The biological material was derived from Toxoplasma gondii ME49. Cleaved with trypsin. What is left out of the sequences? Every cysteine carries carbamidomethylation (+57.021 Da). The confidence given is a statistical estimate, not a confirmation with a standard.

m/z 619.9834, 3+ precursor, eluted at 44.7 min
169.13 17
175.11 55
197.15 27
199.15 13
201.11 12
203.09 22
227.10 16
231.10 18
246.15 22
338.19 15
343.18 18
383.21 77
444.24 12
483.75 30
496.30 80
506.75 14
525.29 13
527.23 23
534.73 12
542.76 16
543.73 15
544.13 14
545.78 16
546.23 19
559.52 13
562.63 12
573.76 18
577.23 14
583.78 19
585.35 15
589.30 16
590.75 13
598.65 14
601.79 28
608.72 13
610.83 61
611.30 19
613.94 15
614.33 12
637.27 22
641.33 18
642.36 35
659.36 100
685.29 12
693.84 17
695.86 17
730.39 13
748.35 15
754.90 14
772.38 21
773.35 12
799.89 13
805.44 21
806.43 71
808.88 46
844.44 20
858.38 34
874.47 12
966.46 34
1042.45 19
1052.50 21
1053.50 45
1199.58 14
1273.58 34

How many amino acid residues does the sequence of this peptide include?
Its length is 15 residues.

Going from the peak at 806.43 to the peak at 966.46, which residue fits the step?
The gap is 160.03, which matches cysteine (C) with carbamidomethylation, residue mass 160.03.

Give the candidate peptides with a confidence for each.
KITELGYSCFYIHAR 0.99

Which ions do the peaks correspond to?
* 246.15 = y2
* 383.21 = y3
* 496.30 = y4
* 585.35 = b5
* 659.36 = y5
* 693.84 = y11^2
* 805.44 = b7
* 806.43 = y6
* 808.88 = y13^2
* 874.47 = b8-H2O
* 966.46 = y7
* 1052.50 = b9
* 1053.50 = y8
* 1199.58 = b10
* 1273.58 = y10

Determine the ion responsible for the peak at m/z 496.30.
At m/z 496.30 the ion is y4, which denotes the last 4 residues (IHAR), charge 1+.

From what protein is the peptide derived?
RNA helicase (DDX6, A0A125YUU4), residues 358 to 372.